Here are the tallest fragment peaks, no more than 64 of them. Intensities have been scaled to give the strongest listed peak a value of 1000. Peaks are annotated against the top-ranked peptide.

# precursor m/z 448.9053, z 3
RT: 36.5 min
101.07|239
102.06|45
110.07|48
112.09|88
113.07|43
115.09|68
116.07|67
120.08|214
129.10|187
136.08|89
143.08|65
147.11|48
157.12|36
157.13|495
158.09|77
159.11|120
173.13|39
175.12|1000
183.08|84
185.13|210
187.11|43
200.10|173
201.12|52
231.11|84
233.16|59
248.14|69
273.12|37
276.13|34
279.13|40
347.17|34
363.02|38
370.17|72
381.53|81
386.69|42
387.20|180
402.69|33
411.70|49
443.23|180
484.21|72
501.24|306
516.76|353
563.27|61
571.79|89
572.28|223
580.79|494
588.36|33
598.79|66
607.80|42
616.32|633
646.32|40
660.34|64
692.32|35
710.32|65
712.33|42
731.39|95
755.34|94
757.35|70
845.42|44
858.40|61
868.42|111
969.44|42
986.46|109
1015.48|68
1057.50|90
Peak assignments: {"y1 +R": 175.12, "y3 +PD": 387.20, "y4 +N": 501.24, "y6^2 +RD": 386.69, "y7^2 +L": 443.23, "y8^2 +F": 516.76, "y9^2 +Q": 580.79, "y10^2 +A": 616.32, "b2 +LA": 185.13, "y1-17": 158.09, "y2-17": 273.12, "y3-17": 370.17, "y4-17": 484.21, "y6-17": 755.34, "y7-17": 868.42, "y9-18^2": 571.79, "y9-17^2": 572.28, "y10-17^2": 607.80, "a2": 157.13, "int AQ": 200.10, "int QF-28": 248.14, "int QF": 276.13, "int AQF": 347.17, "immonium Q": 101.07, "immonium R-17": 112.09, "immonium F": 120.08}
Proposed peptide: LAQFLRDNPDR
Certainty: 0.99
Mods: none
Precursor error: -0.4 ppm
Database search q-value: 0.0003
Observed mass: 1343.694 Da
Residues the ladder does not order: R6-D7, P9-D10

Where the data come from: Protease used: trypsin. Spectra from Q Exactive, fragmentation method HCD.